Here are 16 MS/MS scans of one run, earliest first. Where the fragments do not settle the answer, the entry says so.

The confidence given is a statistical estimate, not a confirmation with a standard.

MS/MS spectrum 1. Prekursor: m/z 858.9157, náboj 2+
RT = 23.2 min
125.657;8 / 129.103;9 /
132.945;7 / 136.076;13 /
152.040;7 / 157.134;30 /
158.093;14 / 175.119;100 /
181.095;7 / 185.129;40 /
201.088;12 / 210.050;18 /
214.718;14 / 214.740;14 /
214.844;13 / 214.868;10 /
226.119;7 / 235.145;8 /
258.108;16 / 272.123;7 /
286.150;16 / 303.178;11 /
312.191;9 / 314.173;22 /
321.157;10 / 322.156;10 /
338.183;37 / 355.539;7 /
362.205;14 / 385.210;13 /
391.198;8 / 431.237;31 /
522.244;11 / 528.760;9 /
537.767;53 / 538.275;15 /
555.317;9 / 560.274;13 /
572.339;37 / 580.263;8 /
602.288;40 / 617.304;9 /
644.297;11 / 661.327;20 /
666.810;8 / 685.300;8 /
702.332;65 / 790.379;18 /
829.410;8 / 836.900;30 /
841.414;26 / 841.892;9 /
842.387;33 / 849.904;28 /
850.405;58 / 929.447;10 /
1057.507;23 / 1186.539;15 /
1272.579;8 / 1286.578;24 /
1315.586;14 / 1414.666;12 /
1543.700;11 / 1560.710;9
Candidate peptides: {"LAEAEEQRETEQQR": "almost certain, 99%"}
Peaks accounted for: a2+ at 157.134, y1-NH3+ at 158.093, y1+ at 175.119, b2+ at 185.129, internal-AE at 201.088, internal-EQ at 258.108, internal-AEA at 272.123, y2-NH3+ at 286.150, y2+ at 303.178, b3+ at 314.173, b4+ at 385.210, y3+ at 431.237, b9++ at 528.760, y8++ at 537.767, y4+ at 560.274, y9++ at 602.288, y5-NH3+ at 644.297, y5+ at 661.327, y10++ at 666.810, y11++ at 702.332, y6+ at 790.379, precursor-H2O++ at 849.904, precursor-NH3++ at 850.405, y7-NH3+ at 929.447, y8-NH3+ at 1057.507, y9-NH3+ at 1186.539, b11+ at 1286.578, y10-NH3+ at 1315.586, b12+ at 1414.666

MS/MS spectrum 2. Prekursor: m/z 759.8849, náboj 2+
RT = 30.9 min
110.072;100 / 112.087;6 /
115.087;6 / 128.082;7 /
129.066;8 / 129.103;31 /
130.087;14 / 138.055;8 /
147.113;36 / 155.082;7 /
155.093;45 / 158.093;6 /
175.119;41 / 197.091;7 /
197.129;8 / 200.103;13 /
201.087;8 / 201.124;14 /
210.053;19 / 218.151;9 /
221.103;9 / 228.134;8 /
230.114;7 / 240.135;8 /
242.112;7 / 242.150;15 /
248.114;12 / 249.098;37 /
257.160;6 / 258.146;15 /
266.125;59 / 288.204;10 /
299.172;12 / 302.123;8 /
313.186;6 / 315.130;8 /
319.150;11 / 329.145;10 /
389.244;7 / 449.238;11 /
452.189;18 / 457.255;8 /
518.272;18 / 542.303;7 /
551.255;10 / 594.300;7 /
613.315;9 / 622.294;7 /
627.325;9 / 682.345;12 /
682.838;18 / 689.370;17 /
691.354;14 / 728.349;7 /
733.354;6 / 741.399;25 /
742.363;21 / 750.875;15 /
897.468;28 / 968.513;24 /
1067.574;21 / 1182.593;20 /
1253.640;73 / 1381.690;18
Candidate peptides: {"HQADVAHAYHTLR": "almost certain, 99%"}
Peaks accounted for: immonium H at 110.072, immonium R-NH3 at 112.087, y1-NH3+ at 158.093, y1+ at 175.119, internal-QA at 200.103, b2-H2O+ at 248.114, b2-NH3+ at 249.098, b2+ at 266.125, y2+ at 288.204, internal-QAD at 315.130, b3-H2O+ at 319.150, y3+ at 389.244, y7++ at 449.238, b4+ at 452.189, b5+ at 551.255, a6+ at 594.300, b6+ at 622.294, y11++ at 627.325, y12-H2O++ at 682.345, y12-NH3++ at 682.838, y5+ at 689.370, y12++ at 691.354, precursor-H2O++ at 750.875, y7+ at 897.468, y8+ at 968.513, y9+ at 1067.574, y10+ at 1182.593, y11+ at 1253.640, y12+ at 1381.690

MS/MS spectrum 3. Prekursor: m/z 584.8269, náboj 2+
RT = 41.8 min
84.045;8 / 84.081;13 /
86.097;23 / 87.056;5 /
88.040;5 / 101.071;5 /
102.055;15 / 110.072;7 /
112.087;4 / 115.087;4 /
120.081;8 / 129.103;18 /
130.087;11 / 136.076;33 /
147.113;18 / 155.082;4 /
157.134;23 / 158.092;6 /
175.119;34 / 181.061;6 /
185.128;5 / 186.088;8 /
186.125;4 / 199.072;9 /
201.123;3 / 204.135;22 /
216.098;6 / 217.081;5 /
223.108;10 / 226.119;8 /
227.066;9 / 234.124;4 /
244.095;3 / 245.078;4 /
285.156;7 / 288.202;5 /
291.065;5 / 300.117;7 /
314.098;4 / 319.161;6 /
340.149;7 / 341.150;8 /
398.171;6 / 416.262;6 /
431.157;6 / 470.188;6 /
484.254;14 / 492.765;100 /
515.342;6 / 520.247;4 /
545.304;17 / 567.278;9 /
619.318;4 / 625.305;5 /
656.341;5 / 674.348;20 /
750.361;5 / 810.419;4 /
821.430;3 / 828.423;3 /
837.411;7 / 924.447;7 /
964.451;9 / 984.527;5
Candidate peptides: {"AIPQEDAIRR": "more likely than not, 75%"}
Peaks accounted for: immonium E-H2O at 84.045, immonium L/I at 86.097, immonium D at 88.040, immonium Q at 101.071, immonium E at 102.055, immonium R-NH3 at 112.087, a2+ at 157.134, y1-NH3+ at 158.092, y1+ at 175.119, b2+ at 185.128, internal-PQED at 470.188, y8-NH3++ at 484.254, y8++ at 492.765, y4+ at 515.342, y8+ at 984.527
Probably mixed in: EDSYEEQIR/2 at m/z 584.76, with b2+ at 245.078, y2+ at 288.202, y3+ at 416.262, y4+ at 545.304, y5+ at 674.348, y6+ at 837.411, y7+ at 924.447

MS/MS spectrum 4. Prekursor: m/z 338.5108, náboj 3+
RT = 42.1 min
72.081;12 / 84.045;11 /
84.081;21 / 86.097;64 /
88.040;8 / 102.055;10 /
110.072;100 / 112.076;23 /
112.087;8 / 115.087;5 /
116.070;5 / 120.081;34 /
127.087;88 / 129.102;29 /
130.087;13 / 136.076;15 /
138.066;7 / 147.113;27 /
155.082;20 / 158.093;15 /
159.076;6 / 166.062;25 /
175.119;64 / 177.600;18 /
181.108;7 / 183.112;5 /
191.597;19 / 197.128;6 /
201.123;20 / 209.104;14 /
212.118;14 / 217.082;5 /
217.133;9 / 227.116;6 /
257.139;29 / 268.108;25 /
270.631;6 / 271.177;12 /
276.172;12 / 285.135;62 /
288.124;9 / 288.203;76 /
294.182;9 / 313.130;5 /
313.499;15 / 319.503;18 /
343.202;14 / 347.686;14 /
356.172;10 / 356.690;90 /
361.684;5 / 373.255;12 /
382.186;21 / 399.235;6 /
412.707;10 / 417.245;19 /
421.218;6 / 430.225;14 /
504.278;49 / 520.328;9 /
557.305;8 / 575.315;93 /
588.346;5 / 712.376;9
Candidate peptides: {"GPFHASELR": "almost certain, 99%"}
Peaks accounted for: immonium E-H2O at 84.045, immonium L/I at 86.097, immonium E at 102.055, immonium H at 110.072, immonium R-NH3 at 112.087, immonium F at 120.081, a2+ at 127.087, b2+ at 155.082, y1-NH3+ at 158.093, internal-AS at 159.076, y1+ at 175.119, internal-HA-CO at 181.108, internal-HA at 209.104, internal-SE at 217.082, internal-FH-CO at 257.139, y2-NH3+ at 271.177, internal-FH at 285.135, y2+ at 288.203, y8+++ at 319.503, y6-H2O++ at 347.686, internal-FHA at 356.172, y6++ at 356.690, internal-PFH at 382.186, y3-H2O+ at 399.235, y3+ at 417.245, y7-H2O++ at 421.218, y7++ at 430.225, y4+ at 504.278, y5-H2O+ at 557.305, y5+ at 575.315, y6+ at 712.376

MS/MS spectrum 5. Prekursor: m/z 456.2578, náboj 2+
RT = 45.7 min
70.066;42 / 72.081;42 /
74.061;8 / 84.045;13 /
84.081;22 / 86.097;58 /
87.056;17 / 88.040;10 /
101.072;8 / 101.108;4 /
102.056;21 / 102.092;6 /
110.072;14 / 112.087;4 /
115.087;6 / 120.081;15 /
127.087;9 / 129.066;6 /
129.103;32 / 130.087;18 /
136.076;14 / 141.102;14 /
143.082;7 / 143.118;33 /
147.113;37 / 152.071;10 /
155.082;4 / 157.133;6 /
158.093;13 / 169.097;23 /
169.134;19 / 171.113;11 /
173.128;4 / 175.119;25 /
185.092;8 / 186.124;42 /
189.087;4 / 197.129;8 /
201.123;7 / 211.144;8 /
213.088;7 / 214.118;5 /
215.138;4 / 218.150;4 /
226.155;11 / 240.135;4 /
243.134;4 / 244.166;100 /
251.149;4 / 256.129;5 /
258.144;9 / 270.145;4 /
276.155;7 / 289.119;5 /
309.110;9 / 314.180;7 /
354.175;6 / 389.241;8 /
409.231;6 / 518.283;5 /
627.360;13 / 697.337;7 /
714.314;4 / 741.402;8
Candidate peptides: {"GINPNQLR": "more likely than not, 80%"}
Peaks accounted for: immonium P at 70.066, immonium Q-NH3 at 84.045, immonium L/I at 86.097, immonium N at 87.056, immonium Q at 101.072, immonium R-NH3 at 112.087, a2+ at 143.118, y1-NH3+ at 158.093, b2+ at 171.113, y1+ at 175.119, y5++ at 314.180, y5+ at 627.360, y6+ at 741.402

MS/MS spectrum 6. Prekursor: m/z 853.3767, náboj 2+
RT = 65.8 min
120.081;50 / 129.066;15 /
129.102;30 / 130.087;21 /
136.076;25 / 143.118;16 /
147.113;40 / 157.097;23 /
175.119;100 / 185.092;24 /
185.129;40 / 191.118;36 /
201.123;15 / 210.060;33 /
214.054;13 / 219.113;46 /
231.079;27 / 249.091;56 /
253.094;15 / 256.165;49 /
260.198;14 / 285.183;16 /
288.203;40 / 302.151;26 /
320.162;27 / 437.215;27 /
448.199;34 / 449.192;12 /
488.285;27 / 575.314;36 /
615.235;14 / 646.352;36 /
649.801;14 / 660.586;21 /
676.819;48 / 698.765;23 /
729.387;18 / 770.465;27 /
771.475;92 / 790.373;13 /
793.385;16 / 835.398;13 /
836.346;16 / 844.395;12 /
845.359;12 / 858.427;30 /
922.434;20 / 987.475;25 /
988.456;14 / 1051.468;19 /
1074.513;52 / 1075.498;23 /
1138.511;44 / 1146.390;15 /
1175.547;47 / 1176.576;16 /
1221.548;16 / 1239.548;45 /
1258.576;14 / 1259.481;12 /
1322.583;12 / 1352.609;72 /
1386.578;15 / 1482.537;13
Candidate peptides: {"FATM[Oxidation]TSEEM[Oxidation]ASAEIR": "almost certain, 99%"}
Peaks accounted for: immonium F at 120.081, y1+ at 175.119, a2+ at 191.118, b2+ at 219.113, y2+ at 288.203, b3-H2O+ at 302.151, b3+ at 320.162, b4-H2O+ at 449.192, y4+ at 488.285, y5+ at 575.314, y6+ at 646.352, y7-CH4SO+ at 729.387, y7+ at 793.385, y8-CH4SO+ at 858.427, y8+ at 922.434, y9-CH4SO+ at 987.475, y9+ at 1051.468, y10-CH4SO+ at 1074.513, y10+ at 1138.511, y11-CH4SO+ at 1175.547, y11-H2O+ at 1221.548, y11+ at 1239.548, y12-CH4SO+ at 1322.583, y12+ at 1386.578

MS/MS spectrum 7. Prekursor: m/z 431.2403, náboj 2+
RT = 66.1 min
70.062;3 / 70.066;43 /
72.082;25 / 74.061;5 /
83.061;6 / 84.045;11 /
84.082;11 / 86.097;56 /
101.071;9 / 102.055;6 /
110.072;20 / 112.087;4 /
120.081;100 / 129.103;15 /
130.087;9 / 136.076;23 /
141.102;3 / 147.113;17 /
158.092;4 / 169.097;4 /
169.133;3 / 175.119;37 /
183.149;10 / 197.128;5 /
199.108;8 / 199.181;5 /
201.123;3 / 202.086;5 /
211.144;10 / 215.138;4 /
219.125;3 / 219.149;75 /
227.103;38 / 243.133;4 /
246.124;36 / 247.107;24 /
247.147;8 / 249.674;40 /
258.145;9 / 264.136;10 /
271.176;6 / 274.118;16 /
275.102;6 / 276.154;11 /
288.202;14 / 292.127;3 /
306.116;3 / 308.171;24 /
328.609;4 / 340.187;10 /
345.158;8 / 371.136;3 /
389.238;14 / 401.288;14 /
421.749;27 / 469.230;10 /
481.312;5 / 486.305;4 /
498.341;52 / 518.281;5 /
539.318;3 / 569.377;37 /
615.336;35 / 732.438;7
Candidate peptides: {"FVPEIEK": "highly likely, 95%"}
Peaks accounted for: immonium P at 70.066, immonium V at 72.082, immonium E-H2O at 84.045, immonium K-NH3 at 84.082, immonium L/I at 86.097, immonium E at 102.055, immonium F at 120.081, y1-H2O+ at 129.103, y1-NH3+ at 130.087, y1+ at 147.113, internal-VP-CO at 169.133, internal-VP at 197.128, internal-PE-CO at 199.108, internal-EI-CO at 215.138, a2+ at 219.149, internal-PE at 227.103, internal-EI at 243.133, b2+ at 247.147, y2-H2O+ at 258.145, y2+ at 276.154, y5++ at 308.171, internal-PEI at 340.187, y3+ at 389.238, internal-PEIE at 469.230, y4+ at 518.281, y5+ at 615.336
Probably mixed in: QYAPLIR/2 at m/z 430.75, with y1+ at 175.119, y2+ at 288.202, b2+ at 292.127, y3+ at 401.288, y4+ at 498.341, y5+ at 569.377, y6+ at 732.438

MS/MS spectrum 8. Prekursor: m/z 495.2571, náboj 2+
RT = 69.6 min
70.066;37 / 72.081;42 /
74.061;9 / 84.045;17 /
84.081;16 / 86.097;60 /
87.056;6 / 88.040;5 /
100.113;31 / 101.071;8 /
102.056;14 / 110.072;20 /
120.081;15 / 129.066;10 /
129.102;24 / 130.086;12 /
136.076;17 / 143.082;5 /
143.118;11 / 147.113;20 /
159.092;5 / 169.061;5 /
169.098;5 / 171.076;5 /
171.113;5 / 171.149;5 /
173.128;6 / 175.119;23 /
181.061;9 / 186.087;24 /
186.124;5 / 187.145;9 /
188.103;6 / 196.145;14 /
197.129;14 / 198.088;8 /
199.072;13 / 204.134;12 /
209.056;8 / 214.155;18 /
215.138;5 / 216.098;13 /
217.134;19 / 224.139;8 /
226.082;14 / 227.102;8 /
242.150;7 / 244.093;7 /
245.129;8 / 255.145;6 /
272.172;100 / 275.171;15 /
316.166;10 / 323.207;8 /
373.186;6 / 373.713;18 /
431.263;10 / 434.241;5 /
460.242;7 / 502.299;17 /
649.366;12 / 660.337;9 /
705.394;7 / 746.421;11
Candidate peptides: {"ENPFAGVAGK": "almost certain, 99%"}
Peaks accounted for: immonium P at 70.066, immonium V at 72.081, immonium E-H2O at 84.045, immonium K-NH3 at 84.081, immonium N at 87.056, a1+ at 102.056, immonium F at 120.081, y1-H2O+ at 129.102, y1-NH3+ at 130.086, y1+ at 147.113, y2-H2O+ at 186.124, y2+ at 204.134, a2+ at 216.098, b2-H2O+ at 226.082, b2+ at 244.093, y3+ at 275.171, internal-PFA at 316.166, internal-PFAG at 373.186, y8++ at 373.713, y5+ at 431.263, y6+ at 502.299, y7+ at 649.366, y8+ at 746.421

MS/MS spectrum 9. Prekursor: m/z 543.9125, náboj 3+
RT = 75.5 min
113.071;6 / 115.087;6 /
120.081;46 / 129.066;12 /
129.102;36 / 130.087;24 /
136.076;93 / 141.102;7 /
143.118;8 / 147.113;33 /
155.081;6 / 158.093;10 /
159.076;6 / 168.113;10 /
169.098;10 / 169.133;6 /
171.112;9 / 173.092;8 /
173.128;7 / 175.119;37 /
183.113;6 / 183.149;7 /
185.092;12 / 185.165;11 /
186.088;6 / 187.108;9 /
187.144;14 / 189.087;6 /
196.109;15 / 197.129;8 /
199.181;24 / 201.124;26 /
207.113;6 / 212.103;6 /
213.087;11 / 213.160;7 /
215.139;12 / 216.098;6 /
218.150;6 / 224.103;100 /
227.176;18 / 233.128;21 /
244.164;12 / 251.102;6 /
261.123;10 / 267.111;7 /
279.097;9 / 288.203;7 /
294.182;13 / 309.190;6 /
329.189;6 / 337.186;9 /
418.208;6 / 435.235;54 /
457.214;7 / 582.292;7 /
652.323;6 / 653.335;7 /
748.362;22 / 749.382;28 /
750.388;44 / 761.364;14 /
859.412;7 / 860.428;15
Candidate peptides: {"GAYDPYSQPTDPYR": "highly likely, 90%"}
Peaks accounted for: b2+ at 129.066, immonium Y at 136.076, y1-NH3+ at 158.093, y1+ at 175.119, y3-NH3+ at 418.208, y3+ at 435.235, y6+ at 748.362

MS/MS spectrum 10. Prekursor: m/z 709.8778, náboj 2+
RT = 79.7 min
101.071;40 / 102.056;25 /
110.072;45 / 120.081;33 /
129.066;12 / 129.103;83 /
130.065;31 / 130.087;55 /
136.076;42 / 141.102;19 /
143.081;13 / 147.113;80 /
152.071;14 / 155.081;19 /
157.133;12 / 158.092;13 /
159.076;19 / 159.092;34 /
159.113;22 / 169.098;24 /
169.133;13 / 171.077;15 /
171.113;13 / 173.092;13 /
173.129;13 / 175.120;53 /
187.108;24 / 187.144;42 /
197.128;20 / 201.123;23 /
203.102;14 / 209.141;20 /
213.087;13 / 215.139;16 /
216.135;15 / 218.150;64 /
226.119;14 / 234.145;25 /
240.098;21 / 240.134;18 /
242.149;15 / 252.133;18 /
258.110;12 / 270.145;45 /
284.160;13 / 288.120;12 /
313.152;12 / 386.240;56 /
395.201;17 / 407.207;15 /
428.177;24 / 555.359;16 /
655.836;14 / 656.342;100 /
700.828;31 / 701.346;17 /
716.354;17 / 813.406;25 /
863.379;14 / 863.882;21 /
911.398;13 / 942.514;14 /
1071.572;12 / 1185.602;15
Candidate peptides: {"TTIDRLLEENSK": "highly likely, 90%"}
Peaks accounted for: immonium E at 102.056, y1-H2O+ at 129.103, y1-NH3+ at 130.087, y1+ at 147.113, b2+ at 203.102, y2-H2O+ at 216.135, y2+ at 234.145, y6-H2O+ at 701.346, b8+ at 942.514, b9+ at 1071.572, b10+ at 1185.602

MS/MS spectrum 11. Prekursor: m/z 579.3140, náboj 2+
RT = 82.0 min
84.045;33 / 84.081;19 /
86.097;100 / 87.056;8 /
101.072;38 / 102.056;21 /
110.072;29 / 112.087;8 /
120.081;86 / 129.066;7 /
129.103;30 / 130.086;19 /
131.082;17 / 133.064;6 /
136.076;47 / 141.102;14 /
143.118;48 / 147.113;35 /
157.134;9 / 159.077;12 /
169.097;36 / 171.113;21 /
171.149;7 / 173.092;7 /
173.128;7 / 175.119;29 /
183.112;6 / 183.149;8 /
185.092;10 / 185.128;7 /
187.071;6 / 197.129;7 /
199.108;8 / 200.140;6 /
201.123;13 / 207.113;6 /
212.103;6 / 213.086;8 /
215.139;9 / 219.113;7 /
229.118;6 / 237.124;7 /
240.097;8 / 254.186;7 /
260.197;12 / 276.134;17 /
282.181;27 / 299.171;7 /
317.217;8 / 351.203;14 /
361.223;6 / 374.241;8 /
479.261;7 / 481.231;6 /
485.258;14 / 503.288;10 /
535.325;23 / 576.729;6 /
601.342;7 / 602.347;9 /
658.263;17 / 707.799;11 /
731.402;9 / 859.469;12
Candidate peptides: {"GLQQEVENLK": "almost certain, 99%"}
Peaks accounted for: immonium E-H2O at 84.045, immonium K-NH3 at 84.081, immonium L/I at 86.097, immonium N at 87.056, immonium Q at 101.072, immonium E at 102.056, y1-H2O+ at 129.103, y1-NH3+ at 130.086, a2+ at 143.118, y1+ at 147.113, b2+ at 171.113, y2+ at 260.197, b3+ at 299.171, y3+ at 374.241, y8-H2O++ at 485.258, y4+ at 503.288, y5+ at 602.347, y6+ at 731.402

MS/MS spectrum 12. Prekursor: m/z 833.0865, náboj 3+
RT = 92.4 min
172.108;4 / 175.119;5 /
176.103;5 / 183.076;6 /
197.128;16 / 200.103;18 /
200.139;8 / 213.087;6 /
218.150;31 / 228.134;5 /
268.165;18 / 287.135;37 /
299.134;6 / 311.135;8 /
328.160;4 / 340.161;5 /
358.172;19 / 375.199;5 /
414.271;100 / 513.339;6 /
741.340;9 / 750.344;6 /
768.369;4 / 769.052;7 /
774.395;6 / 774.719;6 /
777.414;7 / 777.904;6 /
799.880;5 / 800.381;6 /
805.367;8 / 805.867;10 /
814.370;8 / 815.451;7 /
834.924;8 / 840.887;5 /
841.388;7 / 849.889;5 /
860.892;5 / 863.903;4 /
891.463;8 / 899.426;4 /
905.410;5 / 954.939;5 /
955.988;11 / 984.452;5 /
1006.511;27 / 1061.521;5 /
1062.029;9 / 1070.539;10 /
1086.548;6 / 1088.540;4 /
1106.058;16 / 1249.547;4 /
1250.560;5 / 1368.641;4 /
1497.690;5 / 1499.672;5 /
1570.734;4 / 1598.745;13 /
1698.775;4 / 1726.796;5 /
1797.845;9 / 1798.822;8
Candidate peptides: {"SAQAQTELDESHRDIMTAVPVAK": "almost certain, 99%"}
Peaks accounted for: internal-AQ-CO at 172.108, internal-VP at 197.128, internal-AQ at 200.103, y2-H2O+ at 200.139, y2+ at 218.150, internal-AVP at 268.165, b3+ at 287.135, internal-QAQ at 328.160, b4-H2O+ at 340.161, b4+ at 358.172, y4+ at 414.271, y5+ at 513.339, y14++ at 777.414, y15++ at 834.924, b15++ at 841.388, y16++ at 891.463, y17++ at 955.988, y18++ at 1006.511, y19-NH3++ at 1062.029, y19++ at 1070.539, y20++ at 1106.058

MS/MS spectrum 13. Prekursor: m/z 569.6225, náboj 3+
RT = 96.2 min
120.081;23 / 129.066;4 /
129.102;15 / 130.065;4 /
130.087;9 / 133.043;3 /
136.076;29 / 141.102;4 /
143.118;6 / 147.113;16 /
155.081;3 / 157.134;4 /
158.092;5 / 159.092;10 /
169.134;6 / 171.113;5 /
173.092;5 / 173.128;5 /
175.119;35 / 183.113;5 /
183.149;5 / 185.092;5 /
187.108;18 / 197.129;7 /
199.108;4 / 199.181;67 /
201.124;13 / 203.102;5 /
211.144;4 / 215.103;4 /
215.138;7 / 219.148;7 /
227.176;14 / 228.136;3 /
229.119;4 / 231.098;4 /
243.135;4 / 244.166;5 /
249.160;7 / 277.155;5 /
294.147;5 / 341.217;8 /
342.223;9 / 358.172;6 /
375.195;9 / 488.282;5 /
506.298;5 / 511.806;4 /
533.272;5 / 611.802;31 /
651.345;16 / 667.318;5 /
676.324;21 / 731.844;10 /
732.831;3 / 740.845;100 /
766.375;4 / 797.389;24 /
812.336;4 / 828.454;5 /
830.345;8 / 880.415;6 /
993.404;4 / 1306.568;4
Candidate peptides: {"LIEEWRNDYIAER": "almost certain, 99%"}
Peaks accounted for: immonium Y at 136.076, y1-NH3+ at 158.092, immonium W at 159.092, y1+ at 175.119, a2+ at 199.181, internal-IE-CO at 215.138, b2+ at 227.176, internal-IE at 243.135, internal-YI-CO at 249.160, internal-YI at 277.155, y3-NH3+ at 358.172, y3+ at 375.195, y4+ at 488.282, y9++ at 611.802, y5+ at 651.345, y10-H2O++ at 667.318, y10++ at 676.324, y11-H2O++ at 731.844, y11++ at 740.845, y6+ at 766.375, y12++ at 797.389, y7+ at 880.415

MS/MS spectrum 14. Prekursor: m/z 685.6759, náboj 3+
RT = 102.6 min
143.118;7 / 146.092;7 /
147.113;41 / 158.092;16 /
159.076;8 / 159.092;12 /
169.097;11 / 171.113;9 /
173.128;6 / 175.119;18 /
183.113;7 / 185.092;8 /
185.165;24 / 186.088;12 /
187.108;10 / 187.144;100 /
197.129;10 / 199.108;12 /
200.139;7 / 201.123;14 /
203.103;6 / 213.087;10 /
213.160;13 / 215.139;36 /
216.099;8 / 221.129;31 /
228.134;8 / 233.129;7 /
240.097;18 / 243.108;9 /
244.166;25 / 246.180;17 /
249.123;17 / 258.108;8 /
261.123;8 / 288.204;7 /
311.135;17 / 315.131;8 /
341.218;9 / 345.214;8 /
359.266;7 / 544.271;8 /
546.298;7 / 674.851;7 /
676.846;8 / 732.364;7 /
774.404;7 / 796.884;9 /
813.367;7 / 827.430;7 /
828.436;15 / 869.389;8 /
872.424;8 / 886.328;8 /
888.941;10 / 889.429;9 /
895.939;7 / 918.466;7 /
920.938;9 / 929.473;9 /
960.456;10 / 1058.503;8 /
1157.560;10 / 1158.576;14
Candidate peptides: {"TITFEDTGIGM[Oxidation]NREDLVK": "highly likely, 90%"}
Peaks accounted for: y1+ at 147.113, a2+ at 187.144, b2-H2O+ at 197.129, b2+ at 215.139, internal-GIG at 228.134, y2+ at 246.180, y3+ at 359.266, y12++ at 674.851, y13++ at 732.364, y14++ at 796.884, y16-CH4SO++ at 888.941, y16++ at 920.938

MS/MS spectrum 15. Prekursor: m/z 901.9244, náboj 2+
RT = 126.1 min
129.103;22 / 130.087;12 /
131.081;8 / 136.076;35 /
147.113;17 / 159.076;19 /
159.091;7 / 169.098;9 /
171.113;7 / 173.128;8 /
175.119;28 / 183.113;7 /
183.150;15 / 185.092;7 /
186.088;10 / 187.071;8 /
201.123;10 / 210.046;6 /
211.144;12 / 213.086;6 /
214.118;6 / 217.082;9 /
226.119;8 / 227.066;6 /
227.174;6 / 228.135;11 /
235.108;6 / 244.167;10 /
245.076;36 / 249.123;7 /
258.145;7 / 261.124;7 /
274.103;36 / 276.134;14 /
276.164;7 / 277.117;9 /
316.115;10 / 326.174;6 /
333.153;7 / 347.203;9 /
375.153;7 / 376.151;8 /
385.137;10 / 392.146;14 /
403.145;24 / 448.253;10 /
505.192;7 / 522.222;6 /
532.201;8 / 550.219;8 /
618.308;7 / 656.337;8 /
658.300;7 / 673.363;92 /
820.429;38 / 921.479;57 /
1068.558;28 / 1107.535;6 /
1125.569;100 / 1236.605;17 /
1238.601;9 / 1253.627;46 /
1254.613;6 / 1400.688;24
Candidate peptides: {"SADEFQGFTFPQTATR": "almost certain, 99%"}
Peaks accounted for: a2+ at 131.081, b2+ at 159.076, y1+ at 175.119, internal-QG at 186.088, internal-AD at 187.071, internal-DE-CO at 217.082, internal-PQ at 226.119, internal-DE-H2O at 227.066, internal-DE at 245.076, internal-FT at 249.123, b3+ at 274.103, internal-FQ at 276.134, y2+ at 276.164, internal-EF at 277.117, internal-ADE at 316.115, internal-FQG at 333.153, y3+ at 347.203, a4+ at 375.153, b4-H2O+ at 385.137, internal-DEF at 392.146, b4+ at 403.145, y4+ at 448.253, a5+ at 522.222, b5-H2O+ at 532.201, b5+ at 550.219, y11-H2O++ at 618.308, y6-NH3+ at 656.337, y6+ at 673.363, y7+ at 820.429, y8+ at 921.479, y9+ at 1068.558, y10+ at 1125.569, y11-NH3+ at 1236.605, y11+ at 1253.627, y12+ at 1400.688

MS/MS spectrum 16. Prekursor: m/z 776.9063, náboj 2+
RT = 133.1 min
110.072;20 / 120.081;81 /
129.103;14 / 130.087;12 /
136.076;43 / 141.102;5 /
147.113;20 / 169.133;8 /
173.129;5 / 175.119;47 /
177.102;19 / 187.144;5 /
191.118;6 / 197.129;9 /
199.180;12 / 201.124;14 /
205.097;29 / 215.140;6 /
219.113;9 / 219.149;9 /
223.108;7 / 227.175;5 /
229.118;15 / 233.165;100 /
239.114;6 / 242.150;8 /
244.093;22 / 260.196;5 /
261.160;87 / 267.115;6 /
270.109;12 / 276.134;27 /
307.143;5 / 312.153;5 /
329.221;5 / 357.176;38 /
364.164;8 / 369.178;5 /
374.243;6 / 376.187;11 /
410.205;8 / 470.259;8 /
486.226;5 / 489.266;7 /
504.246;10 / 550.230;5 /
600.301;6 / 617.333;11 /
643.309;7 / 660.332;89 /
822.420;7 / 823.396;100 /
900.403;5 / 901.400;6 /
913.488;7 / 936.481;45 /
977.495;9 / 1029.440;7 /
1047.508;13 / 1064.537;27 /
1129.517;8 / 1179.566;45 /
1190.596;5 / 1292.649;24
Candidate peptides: {"LFIDQIYPTATDR": "almost certain, 99%"}
Peaks accounted for: immonium F at 120.081, immonium Y at 136.076, y1+ at 175.119, internal-ID-CO at 201.124, internal-ID at 229.118, a2+ at 233.165, internal-QI at 242.150, internal-DQ at 244.093, b2+ at 261.160, internal-IDQ at 357.176, b3+ at 374.243, internal-FID at 376.187, internal-IDQI at 470.259, internal-FIDQ at 504.246, b5-NH3+ at 600.301, b5+ at 617.333, y6-NH3+ at 643.309, y6+ at 660.332, y7+ at 823.396, y8+ at 936.481, y9-NH3+ at 1047.508, y9+ at 1064.537, y10+ at 1179.566, y11+ at 1292.649

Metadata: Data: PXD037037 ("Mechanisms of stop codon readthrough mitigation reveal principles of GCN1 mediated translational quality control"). Species listed for the study: Caenorhabditis elegans and Homo sapiens. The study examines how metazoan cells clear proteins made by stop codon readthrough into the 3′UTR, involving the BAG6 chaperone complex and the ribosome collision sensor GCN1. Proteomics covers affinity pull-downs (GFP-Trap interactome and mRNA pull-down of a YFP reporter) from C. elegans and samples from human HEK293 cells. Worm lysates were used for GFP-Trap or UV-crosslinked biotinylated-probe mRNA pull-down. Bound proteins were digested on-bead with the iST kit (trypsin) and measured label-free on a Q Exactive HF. Digested with trypsin. How were the spectra acquired? On Q Exactive HF, using HCD.